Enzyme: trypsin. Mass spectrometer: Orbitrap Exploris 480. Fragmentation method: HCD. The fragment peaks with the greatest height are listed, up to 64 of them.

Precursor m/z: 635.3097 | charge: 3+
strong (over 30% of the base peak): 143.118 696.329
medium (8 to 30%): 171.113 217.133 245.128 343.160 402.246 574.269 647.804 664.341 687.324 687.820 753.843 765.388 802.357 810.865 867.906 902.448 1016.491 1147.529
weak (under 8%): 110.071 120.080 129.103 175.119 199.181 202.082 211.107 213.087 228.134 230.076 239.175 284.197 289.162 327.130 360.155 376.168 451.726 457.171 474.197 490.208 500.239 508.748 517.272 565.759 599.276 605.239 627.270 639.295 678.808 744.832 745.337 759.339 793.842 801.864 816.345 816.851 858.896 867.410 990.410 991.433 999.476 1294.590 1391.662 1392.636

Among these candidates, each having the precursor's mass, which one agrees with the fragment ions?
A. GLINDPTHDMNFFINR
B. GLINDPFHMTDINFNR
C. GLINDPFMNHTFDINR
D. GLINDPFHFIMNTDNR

Option C.

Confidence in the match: 99%
Fragment annotation: 175.119 y1, 289.162 y2, 402.246 y3, 517.272 y4, 664.341 y5, 765.388 y6, 902.448 y7, 451.726 y7 2+, 1016.491 y8, 508.748 y8 2+, 1147.529 y9, 574.269 y9 2+, 1294.590 y10, 647.804 y10 2+, 1391.662 y11, 696.329 y11 2+, 753.843 y12 2+, 810.865 y13 2+, 867.410 y14 2+, 171.113 b2, 284.197 b3, 565.759 y9-NH3 2+, 639.295 y10-NH3 2+, 687.324 y11-H2O 2+, 687.820 y11-NH3 2+, 744.832 y12-H2O 2+, 801.864 y13-H2O 2+, 802.357 y13-NH3 2+, 858.896 y14-NH3 2+, 143.118 a2, 202.082 int ND-CO, 213.087 int DP, 217.133 int PF-CO, 228.134 int IN, 230.076 int ND, 245.128 int PF, 327.130 int NDP, 343.160 int IND, 360.155 int DPF, 376.168 int PFM, 474.197 int NDPF, 490.208 int PFMN, 627.270 int PFMNH, 110.071 Imm-H, 120.080 Imm-F, 745.337 y12-H2O 2+ isotope, 867.906 y14 2+ isotope